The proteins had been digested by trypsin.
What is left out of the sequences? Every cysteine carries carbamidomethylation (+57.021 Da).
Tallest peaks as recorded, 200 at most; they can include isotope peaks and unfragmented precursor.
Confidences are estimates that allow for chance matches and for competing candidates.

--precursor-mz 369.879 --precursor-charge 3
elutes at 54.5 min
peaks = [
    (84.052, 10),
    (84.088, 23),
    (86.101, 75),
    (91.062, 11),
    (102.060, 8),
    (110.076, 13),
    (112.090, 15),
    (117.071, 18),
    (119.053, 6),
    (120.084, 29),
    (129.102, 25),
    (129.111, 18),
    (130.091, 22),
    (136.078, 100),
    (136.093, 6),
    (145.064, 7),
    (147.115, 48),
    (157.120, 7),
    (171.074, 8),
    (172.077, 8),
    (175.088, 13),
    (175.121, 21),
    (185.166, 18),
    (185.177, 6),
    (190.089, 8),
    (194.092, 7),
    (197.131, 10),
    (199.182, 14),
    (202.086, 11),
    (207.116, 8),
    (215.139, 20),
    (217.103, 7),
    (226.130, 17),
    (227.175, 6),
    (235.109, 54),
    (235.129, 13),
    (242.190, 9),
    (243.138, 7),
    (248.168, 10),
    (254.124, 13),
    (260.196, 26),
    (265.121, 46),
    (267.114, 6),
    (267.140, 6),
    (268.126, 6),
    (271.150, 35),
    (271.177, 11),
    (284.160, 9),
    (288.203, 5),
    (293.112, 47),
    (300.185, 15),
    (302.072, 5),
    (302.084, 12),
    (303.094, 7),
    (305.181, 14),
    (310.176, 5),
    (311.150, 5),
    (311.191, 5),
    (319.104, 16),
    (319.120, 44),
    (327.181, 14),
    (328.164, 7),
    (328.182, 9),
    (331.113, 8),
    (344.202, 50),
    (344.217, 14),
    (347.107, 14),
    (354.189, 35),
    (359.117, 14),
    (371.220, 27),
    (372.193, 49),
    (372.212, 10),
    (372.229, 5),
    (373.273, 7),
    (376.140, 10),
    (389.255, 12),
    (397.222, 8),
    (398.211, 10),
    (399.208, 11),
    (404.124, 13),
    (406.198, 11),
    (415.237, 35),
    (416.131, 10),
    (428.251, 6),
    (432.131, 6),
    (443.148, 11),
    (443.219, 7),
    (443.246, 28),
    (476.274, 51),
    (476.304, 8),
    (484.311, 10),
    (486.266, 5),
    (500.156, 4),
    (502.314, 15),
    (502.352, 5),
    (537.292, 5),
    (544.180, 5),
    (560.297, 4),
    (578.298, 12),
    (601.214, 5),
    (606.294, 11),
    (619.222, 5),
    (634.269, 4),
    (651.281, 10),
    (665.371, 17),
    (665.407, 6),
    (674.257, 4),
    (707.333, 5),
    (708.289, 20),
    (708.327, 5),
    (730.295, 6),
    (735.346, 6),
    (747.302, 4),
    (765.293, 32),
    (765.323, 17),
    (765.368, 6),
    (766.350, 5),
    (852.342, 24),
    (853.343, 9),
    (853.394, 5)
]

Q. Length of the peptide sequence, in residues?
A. Peptide length = 9 residues.

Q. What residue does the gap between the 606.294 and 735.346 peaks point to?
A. A residue mass of 129.043, that of glutamate (E), matches the observed gap of 129.052.

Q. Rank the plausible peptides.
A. RNTAYEILK
Probability: 0.95

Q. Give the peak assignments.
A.
136.078,b2²⁺
344.202,a3
372.193,b3
147.115,y1
271.150,b2
354.189,b3-H2O
260.196,y2
129.102,y1-H2O
129.111,a1
665.371,y5
502.314,y4
254.124,b2-NH3
578.298,a5
406.198,internal-YEI
606.294,b5
484.311,y4-H2O
373.273,y3
735.346,b6

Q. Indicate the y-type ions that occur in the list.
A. y1, y2, y3, y4 and y5.

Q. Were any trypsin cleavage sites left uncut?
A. 1 missed: after R1.